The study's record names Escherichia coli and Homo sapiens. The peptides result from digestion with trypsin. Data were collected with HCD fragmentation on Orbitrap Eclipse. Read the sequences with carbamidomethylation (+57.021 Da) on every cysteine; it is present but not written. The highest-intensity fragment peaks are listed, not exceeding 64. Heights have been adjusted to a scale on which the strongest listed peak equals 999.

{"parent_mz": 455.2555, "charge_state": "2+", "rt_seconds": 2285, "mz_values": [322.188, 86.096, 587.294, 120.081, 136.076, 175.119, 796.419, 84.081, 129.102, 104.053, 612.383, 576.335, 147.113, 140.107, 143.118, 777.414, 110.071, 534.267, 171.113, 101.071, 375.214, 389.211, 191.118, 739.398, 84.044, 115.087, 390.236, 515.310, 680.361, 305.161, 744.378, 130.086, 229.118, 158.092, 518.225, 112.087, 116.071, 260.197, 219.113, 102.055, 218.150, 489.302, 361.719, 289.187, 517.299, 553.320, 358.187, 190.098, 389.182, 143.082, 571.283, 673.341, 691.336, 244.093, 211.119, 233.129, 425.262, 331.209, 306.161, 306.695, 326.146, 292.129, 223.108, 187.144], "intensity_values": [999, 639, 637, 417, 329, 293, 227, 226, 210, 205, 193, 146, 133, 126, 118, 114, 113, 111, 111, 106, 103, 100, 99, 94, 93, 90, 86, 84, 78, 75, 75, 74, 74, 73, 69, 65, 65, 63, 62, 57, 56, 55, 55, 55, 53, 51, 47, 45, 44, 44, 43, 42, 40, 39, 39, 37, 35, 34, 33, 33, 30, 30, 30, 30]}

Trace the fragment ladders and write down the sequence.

Neutral mass 908.496 Da (precursor m/z 455.2555, 2+).

y series read C-terminus first; origin at water plus a proton (19.018):
y1 147.113: +128.095 = K
y2 218.150: +71.037 = A
y3 289.187: +71.037 = A
y4 390.236: +101.049 = T
y5 489.302: +99.066 = V
y6 576.335: +87.033 = S
y7 739.398: +163.063 = Y
y8 796.419: +57.021 = G
Going from the last y ion to the whole peptide (MH+): 113.08 = L/I

Peptide matched to the spectrum: LGYSVTAAK, computed mass 908.497 Da. The steps do not tell L from I, so the letters chosen there are not shown by the ladders.

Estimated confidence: 0.99
Fragment matches:
147.113,y1 +K
218.150,y2 +A
289.187,y3 +A
390.236,y4 +T
489.302,y5 +V
576.335,y6 +S
739.398,y7 +Y
796.419,y8 +G
171.113,b2 +LG
129.102,y1-18
130.086,y1-17
143.118,a2
84.081,imm(K-17)
86.096,imm(L/I)
136.076,imm(Y)